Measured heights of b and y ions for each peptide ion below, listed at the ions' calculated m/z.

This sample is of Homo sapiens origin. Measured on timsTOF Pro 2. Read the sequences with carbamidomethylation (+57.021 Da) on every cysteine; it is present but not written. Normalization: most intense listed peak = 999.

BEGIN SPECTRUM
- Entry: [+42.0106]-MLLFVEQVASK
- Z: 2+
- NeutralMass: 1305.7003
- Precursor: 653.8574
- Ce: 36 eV
Peak;mass;Height;ion
1;287.142;660;b2
2;400.226;701;b3
3;404.250;579;y4
4;532.309;478;y5
5;547.295;552;b4
6;646.363;305;b5
7;661.352;539;y6
8;760.420;999;y7
9;775.406;149;b6
10;907.488;962;y8
11;1020.572;288;y9
12;1133.656;284;y10
END SPECTRUM

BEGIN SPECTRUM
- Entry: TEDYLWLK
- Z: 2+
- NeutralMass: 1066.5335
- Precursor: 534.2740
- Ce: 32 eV
Peak;mass;Height;ion
1;346.124;852;b3
2;446.276;999;y3
3;559.360;745;y4
4;722.424;626;y5
5;837.451;610;y6
6;966.493;231;y7
END SPECTRUM

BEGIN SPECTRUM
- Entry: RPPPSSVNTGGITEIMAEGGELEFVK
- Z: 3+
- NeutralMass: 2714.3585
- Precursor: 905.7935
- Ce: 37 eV
Peak;mass;Height;ion
1;393.250;390;y3
2;522.292;341;y4
3;525.770;816;b11^2
4;582.312;341;b12^2
5;605.295;999;y11^2
6;622.331;183;b6
7;632.836;532;b13^2
8;635.376;520;y5
9;661.837;483;y12^2
10;697.357;175;b14^2
11;721.399;426;b7
12;753.899;309;b15^2
13;764.419;65;y6
14;776.882;313;y14^2
15;819.419;779;b16^2
16;821.440;621;y7
17;835.442;309;b8
18;854.938;378;b17^2
19;878.462;252;y8
20;919.459;305;b18^2
21;936.490;276;b9
22;947.970;475;b19^2
23;993.511;337;b10
24;1007.504;353;y9
25;1041.002;435;b21^2
26;1050.533;227;b11
27;1078.542;634;y10
28;1163.617;402;b12
29;1209.582;97;y11
30;1231.610;374;y24^2
31;1264.664;548;b13
32;1322.666;292;y12
33;1393.707;219;b14
END SPECTRUM

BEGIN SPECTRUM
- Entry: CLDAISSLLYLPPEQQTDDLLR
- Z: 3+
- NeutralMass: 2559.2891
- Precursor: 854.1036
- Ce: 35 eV
Peak;mass;Height;ion
1;460.186;482;b4
2;573.270;626;b5
3;607.804;846;y10^2
4;656.331;999;y11^2
5;860.418;254;b8
6;973.502;415;b9
7;1117.548;609;y9
8;1136.566;694;b10
9;1214.601;796;y10
10;1311.654;796;y11
END SPECTRUM

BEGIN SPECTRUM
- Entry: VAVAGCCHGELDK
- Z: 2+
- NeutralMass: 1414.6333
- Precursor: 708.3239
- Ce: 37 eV
Peak;mass;Height;ion
1;341.218;697;b4
2;375.224;831;y3
3;398.240;637;b5
4;561.288;999;y5
5;698.347;972;y6
6;718.301;684;b7
7;858.377;530;y7
8;912.381;516;b9
9;1018.408;697;y8
10;1041.424;389;b10
11;1075.430;510;y9
12;1146.467;744;y10
13;1245.535;610;y11
14;1269.535;691;b12
15;1316.572;456;y12
END SPECTRUM

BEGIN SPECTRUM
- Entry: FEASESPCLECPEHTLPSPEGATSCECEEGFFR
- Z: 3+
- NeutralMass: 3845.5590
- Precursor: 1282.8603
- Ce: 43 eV
Peak;mass;Height;ion
1;348.155;721;b3
2;435.187;417;b4
3;526.277;999;y4
4;564.230;614;b5
5;651.262;769;b6
6;655.320;630;y5
7;784.362;438;y6
8;888.354;609;y15^2
9;944.393;577;y7
10;944.398;673;b16^2
11;980.396;491;y17^2
12;1021.430;369;b9
13;1036.938;449;y18^2
14;1073.436;385;y8
15;1150.472;460;b10
16;1269.039;454;y22^2
17;1413.576;599;y24^2
18;1598.659;150;y27^2
END SPECTRUM

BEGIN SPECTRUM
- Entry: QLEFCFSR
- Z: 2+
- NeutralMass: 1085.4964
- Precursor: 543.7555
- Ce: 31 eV
Peak;mass;Height;ion
1;242.150;868;b2
2;371.193;238;b3
3;409.219;999;y3
4;569.250;619;y4
5;716.318;701;y5
6;845.361;518;y6
7;958.445;404;y7
END SPECTRUM

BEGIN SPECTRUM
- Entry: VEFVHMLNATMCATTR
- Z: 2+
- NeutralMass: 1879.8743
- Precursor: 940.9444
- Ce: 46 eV
Peak;mass;Height;ion
1;376.187;649;b3
2;448.251;432;y4
3;608.282;537;y5
4;612.314;597;b5
5;739.323;641;y6
6;743.354;641;b6
7;840.370;999;y7
8;856.439;887;b7
9;911.407;320;y8
10;970.482;507;b8
11;1025.450;768;y9
12;1041.519;343;b9
13;1138.534;634;y10
14;1505.702;425;y13
END SPECTRUM